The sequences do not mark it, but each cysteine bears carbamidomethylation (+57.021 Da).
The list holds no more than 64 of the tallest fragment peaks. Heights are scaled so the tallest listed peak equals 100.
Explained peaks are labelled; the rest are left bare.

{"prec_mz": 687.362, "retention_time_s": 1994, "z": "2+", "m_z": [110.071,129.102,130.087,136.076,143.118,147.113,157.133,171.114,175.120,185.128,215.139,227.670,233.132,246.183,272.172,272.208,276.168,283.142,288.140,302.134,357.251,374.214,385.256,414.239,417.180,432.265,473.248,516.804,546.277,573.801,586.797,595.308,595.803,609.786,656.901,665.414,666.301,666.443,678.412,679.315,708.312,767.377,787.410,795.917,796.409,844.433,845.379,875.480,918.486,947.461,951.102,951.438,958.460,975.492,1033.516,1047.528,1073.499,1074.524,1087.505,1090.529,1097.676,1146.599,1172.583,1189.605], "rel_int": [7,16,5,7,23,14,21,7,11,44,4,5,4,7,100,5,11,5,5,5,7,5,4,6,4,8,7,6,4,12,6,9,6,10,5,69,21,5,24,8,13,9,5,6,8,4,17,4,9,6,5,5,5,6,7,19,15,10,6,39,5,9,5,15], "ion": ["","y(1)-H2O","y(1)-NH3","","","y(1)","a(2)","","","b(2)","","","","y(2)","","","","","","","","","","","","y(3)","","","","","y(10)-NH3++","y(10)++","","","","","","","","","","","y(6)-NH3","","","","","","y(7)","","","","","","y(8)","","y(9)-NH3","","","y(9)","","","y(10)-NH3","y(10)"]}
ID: LAVGDNNSK(carb)WVK
Assignment confidence: 0.85
Modifications: carbamylation on K9; Formula: C60H96N18O19; Bond coverage: 7 of 11; Taxon: Homo sapiens

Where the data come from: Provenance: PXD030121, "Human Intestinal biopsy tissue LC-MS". In terms of species, the sample is from Homo sapiens. Recorded for this sample: material: colon biopsy tissue; clinical group: severe ulcerative colitis; treatment: none (no infliximab history). Protease: trypsin. Recorded with HCD fragmentation (instrument: Orbitrap Exploris 480).